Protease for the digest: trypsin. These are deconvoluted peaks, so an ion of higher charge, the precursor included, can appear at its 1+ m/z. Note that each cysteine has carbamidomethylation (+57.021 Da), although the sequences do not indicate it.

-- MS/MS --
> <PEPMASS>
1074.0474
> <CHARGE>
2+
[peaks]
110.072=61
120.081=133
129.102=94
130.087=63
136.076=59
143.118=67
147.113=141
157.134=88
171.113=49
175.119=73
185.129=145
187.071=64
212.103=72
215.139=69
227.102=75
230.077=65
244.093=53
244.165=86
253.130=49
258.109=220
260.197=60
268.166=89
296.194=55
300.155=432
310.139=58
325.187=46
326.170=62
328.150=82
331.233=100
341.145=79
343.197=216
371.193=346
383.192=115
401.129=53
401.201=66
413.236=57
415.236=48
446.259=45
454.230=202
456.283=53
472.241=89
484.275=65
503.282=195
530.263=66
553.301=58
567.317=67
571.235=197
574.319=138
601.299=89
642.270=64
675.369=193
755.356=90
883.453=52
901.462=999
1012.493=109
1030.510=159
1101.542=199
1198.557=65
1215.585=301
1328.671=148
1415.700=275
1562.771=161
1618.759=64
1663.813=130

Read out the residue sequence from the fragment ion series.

The precursor m/z of 1074.0474 at charge 2+ translates to a neutral mass of 2146.080 Da.

y series | from C-terminus | start H2O + H+ (19.018):
y1 147.113: +128.095 = K
y2 260.197: +113.084 = L/I
y3 331.233: +71.036 = A
y4 446.259: +115.026 = D
y5 503.282: +57.023 = G
y6 574.319: +71.037 = A
y7 675.369: +101.050 = T
y9 901.462: +226.093 = possibly E + P
y10 1030.510: +129.048 = E
y11 1101.542: +71.032 = A
y12 1215.585: +114.043 = N
y13 1328.671: +113.086 = L/I
y14 1415.700: +87.029 = S
y15 1562.771: +147.071 = F
y16 1663.813: +101.042 = T
Delta (MH+ - last y): 483.27 = an open gap

b series read N-terminus first; origin at a proton (1.007):
b2 185.129: +184.122 = possibly A + L/I
b3 300.155: +115.026 = D
b4 371.193: +71.038 = A
b5 484.275: +113.082 = L/I

Together the steps give <gap 184.122>DALTFSLNAE<gap 226.093>TAGDALK, with each open stretch written as its mass. L = Leu or Ile.

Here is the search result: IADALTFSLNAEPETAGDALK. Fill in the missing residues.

IA weighs 184.121, for the gap of 184.122.
PE weighs 226.095, for the gap of 226.093.
The peptide's calculated mass is 2146.079 Da.

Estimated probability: 0.99
Fragment assignments: y1 at 147.11, y2 at 260.20, y3 at 331.23, y4 at 446.26, y5 at 503.28, y6 at 574.32, y7 at 675.37, y9 at 901.46, y10 at 1030.51, y11 at 1101.54, y12 at 1215.59, y13 at 1328.67, y14 at 1415.70, y15 at 1562.77, y16 at 1663.81, b2 at 185.13, b3 at 300.16, b4 at 371.19, b5 at 484.28, y1-H2O at 129.10, y1-NH3 at 130.09, y9-H2O at 883.45, y10-H2O at 1012.49, y12-NH3 at 1198.56, b6-H2O at 567.32, a2 at 157.13, a4 at 343.20, a5 at 456.28, int AD at 187.07, int LT at 215.14, int EP at 227.10, int AGD at 244.09, int ADA at 258.11, int PET-H2O at 310.14, int PET at 328.15, int DALT at 401.20, int PETAGD at 571.24, imm(F) at 120.08